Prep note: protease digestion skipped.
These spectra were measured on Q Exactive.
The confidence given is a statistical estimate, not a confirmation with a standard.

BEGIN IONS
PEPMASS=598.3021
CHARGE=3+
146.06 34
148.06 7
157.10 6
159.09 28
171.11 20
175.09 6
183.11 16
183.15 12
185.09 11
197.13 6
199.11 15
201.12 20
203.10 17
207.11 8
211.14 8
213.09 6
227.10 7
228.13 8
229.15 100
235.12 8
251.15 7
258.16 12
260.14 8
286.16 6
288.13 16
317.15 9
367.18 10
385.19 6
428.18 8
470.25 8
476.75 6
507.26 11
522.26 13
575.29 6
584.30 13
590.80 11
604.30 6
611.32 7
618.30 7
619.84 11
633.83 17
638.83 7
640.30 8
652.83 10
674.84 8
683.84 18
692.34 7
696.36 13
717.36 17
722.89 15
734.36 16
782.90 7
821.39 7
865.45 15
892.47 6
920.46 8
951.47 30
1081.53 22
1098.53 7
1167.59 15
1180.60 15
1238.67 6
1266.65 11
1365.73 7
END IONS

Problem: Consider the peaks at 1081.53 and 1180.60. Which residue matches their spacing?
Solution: Spacing 99.07 -> valine (V), residue mass 99.07.

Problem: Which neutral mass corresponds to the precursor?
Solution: 1791.884 Da, from (m/z − 1.00728) × 3.

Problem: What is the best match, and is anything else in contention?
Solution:
* LDPTWVESPKANGHIE (very high)

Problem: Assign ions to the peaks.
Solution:
  148.06 y1
  159.09 imm(W)
  201.12 a2
  367.18 int(PTW-H2O)
  385.19 int(PTW)
  476.75 y9²⁺
  522.26 y14³⁺
  590.80 y11²⁺
  640.30 y6
  674.84 y12-H2O²⁺
  683.84 y12²⁺
  734.36 y13²⁺
  865.45 y8
  1081.53 y10
  1180.60 y11